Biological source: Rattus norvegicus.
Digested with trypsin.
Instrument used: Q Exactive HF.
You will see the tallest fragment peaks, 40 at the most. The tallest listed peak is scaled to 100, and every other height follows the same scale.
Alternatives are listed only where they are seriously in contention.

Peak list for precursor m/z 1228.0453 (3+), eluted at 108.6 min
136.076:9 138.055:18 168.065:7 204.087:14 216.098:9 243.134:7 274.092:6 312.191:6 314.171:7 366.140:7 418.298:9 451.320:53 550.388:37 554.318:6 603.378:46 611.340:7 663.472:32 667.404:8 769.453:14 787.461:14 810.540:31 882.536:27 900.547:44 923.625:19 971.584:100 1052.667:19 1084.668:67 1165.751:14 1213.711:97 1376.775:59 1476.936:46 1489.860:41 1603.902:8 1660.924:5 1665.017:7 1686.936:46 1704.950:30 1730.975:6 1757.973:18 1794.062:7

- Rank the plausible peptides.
  1. (tmtpro)-IGQPSIALEYINTAIESTPTLIELFLVK(tmtpro) (confidence 0.99)

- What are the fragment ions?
  immonium Y at 136.08, int NT at 216.10, int LE at 243.13, int PTL at 312.19, int ALE at 314.17, b1 at 418.30, y1 at 451.32, y2 at 550.39, int PTLIE at 554.32, b3 at 603.38, int PSIALE at 611.34, y3 at 663.47, int PTLIEL at 667.40, b5-18 at 769.45, b5 at 787.46, y4 at 810.54, b6-18 at 882.54, b6 at 900.55, y5 at 923.63, b7 at 971.58, y6 at 1052.67, b8 at 1084.67, y7 at 1165.75, b9 at 1213.71, b10 at 1376.78, y10 at 1476.94, b11 at 1489.86, b12 at 1603.90, y12 at 1665.02, b13-18 at 1686.94, b13 at 1704.95, b14-18 at 1757.97, y13 at 1794.06

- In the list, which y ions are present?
  y1, y2, y3, y4, y5, y6, y7, y10, y12 and y13.

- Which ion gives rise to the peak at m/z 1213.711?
  The identity of the m/z 1213.711 peak is b9: the first 9 residues (IGQPSIALE), charge 1+.

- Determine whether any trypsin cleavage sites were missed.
  Zero missed sites.

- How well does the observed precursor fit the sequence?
  Error 0.0 ppm vs. calculated m/z 1228.0453.